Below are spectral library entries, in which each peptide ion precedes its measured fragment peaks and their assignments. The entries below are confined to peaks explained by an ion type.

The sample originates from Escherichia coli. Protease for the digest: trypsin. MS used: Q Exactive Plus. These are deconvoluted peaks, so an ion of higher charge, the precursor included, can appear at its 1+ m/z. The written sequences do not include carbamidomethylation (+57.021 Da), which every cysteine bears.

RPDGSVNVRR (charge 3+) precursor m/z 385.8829
157.107 95 y1-H2O
175.118 607 y1
272.670 62 y4++
369.189 126 b3
394.228 574 y7++
443.232 66 y8-NH3++
491.258 73 b9++
513.243 339 b5
527.298 74 y4-NH3
769.435 999 y7-H2O
999.533 879 y9
Assignment confidence: almost certain, 99%

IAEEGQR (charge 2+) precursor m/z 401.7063
102.056 11 E immonium
157.134 375 a2
173.092 15 AE-CO internal
175.119 113 y1
185.129 269 b2
201.088 21 AE internal
314.171 15 b3
360.199 180 y3
471.231 16 y4-H2O
489.243 218 y4
600.276 68 y5-H2O
618.286 794 y5
671.309 13 y6-H2O
672.292 11 y6-NH3
689.323 999 y6
Assignment confidence: almost certain, 99%

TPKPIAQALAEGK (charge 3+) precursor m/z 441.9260
101.071 192 Q immonium
102.055 116 E immonium
129.102 999 y1-H2O
147.113 113 y1
157.134 86 IA-CO internal
183.149 77 PI-CO internal
185.128 51 IA internal
186.122 41 y2-H2O
199.108 115 b2
201.087 57 AE internal
204.134 596 y2
211.143 46 PI internal
226.155 54 PK internal
259.152 119 y5++
304.692 53 b6++
315.164 137 y3-H2O
327.202 78 b3
333.177 235 y3
349.696 129 y7-H2O++
368.719 186 b7++
404.214 713 y4
517.301 595 y5
537.335 228 b5
580.383 422 a6
588.336 699 y6
608.376 532 b6
699.366 287 y7-NH3
716.385 104 y7
736.436 132 b7
Assignment confidence: almost certain, 99%